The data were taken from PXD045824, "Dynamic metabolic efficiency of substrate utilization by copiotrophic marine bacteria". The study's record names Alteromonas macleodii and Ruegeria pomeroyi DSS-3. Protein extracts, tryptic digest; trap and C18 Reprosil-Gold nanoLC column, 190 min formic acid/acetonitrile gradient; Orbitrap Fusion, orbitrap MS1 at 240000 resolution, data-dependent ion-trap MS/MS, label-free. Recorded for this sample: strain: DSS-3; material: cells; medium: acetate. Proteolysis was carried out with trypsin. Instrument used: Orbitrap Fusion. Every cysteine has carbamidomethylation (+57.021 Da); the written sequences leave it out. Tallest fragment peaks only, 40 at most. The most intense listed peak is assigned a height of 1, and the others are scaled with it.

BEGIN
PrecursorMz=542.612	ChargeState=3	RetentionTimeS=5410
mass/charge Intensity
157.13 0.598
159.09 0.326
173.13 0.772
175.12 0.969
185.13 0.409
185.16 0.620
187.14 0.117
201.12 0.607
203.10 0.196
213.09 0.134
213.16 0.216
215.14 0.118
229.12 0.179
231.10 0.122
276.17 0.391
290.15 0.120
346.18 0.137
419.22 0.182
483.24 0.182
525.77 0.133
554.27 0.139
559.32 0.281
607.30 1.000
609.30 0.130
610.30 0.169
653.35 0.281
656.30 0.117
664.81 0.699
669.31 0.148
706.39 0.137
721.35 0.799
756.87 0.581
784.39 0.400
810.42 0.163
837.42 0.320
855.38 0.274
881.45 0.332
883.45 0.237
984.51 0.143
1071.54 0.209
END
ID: no reliable match
Observed mass: 1624.814 Da